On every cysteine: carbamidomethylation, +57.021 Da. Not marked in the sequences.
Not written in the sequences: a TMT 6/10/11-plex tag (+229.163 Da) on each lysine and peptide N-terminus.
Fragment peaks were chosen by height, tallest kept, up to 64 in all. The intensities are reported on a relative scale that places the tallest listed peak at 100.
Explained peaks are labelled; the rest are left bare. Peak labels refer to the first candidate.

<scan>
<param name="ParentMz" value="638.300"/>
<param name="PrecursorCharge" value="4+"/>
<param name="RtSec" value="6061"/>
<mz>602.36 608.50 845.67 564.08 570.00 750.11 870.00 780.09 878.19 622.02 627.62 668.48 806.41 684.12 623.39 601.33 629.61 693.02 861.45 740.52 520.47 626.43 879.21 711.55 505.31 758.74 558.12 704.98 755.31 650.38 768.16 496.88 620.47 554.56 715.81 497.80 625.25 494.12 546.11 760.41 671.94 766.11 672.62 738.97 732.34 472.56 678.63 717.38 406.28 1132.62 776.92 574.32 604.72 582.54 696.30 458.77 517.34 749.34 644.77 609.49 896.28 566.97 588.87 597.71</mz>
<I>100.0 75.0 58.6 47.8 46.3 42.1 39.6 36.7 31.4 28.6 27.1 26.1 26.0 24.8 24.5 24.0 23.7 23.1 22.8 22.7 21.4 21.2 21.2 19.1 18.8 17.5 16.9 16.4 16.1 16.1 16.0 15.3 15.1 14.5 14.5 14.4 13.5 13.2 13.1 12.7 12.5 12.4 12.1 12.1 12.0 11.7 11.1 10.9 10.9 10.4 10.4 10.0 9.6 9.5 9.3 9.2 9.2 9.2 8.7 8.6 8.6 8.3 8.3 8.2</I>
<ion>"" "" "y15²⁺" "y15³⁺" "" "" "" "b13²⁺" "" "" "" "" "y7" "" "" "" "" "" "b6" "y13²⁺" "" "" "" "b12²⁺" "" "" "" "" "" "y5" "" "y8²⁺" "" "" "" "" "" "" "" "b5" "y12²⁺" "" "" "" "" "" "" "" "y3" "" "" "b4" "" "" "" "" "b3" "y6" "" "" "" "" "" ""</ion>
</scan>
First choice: DGDGWTPLHAAAHWGVEDACR
Conf.: 0.99
Other possibilities: none
Elemental formula: C108[13C]4H161N32[15N]O34S; Theoretical neutral mass: 2549.1709 Da; Explained intensity: 25%; Bonds covered: 12 of 20; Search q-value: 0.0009; From protein: Protein phosphatase 1 regulatory subunit 12C (PPP1R12C, Q9BZL4); Position in protein: 257-277; Organism: Homo sapiens; Precursor neutral mass: 2549.171 Da; Order not fixed by the main ion series: D1-D3, P7-L8, E17-D18, A19-R21

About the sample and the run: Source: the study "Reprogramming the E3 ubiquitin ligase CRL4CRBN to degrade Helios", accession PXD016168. Species sampled: Homo sapiens. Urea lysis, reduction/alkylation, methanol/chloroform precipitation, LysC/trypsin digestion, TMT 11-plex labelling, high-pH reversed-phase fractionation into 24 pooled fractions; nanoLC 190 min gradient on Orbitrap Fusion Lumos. Conditions of this sample: run type: fraction series; strain: Jurkat; material: cells; health: T-cell acute lymphoblastic leukemia cell line; time: 4 hours; tmt channels: vehicle (DMSO) x3, ALV1 1 µM, ALV2 1 µM; fraction: 14. Protein digestion was performed with trypsin. MS2 spectra: CID, acquired on Orbitrap Fusion Lumos. Fragments were measured at unit resolution, so match them within 0.5 m/z.